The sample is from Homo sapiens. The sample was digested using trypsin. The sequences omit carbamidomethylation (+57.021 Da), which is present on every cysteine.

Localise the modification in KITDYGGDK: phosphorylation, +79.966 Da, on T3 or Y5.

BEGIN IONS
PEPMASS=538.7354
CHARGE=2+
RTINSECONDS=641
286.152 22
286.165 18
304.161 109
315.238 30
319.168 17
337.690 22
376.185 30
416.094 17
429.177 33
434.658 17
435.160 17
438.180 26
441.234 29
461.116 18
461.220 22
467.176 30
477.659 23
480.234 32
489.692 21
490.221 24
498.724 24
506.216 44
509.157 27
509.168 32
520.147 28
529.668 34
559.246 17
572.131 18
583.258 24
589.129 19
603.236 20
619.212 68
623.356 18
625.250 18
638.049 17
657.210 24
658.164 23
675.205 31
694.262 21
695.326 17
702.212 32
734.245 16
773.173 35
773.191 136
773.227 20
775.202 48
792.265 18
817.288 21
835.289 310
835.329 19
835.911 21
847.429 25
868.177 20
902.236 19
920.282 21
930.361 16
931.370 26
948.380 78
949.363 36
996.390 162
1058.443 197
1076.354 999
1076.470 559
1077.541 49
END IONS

The observation of y5+ at 619.212 and y6+ at 734.245 is consistent with Y5 and inconsistent with T3. Site: Y5. Peptide: KITDY(+79.97)GGDK.

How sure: high
Peaks accounted for: 376.19 [y4+]; 619.21 [y5+]; 734.25 [y6+]; 835.29 [y7+]; 948.38 [y8+]; 930.36 [b8+]; 817.29 [y7-H2O+]; 441.23 [b4-NH3+]; 315.24 [a3+]; 1076.47 [parent+]